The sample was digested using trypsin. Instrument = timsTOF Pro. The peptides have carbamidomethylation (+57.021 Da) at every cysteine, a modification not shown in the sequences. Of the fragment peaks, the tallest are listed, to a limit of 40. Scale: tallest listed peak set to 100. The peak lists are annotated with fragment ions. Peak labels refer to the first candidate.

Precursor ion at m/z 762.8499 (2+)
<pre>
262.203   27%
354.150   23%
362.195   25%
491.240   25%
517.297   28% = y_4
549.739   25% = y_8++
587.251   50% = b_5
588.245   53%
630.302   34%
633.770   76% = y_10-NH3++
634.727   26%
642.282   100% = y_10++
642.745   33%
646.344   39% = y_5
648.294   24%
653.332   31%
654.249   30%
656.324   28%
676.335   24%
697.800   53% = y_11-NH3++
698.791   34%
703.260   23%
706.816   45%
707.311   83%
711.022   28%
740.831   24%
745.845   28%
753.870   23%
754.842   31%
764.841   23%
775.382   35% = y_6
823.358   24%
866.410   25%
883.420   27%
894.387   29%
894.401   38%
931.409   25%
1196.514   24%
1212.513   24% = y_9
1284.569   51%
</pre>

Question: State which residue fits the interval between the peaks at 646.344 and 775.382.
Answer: The gap is 129.038, which matches glutamate (E), residue mass 129.043.

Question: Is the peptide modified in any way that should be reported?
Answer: No modifications to list.

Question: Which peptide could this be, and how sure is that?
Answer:
#1 LQANCYEEVKDR (confidence 0.99)

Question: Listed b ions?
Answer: b5.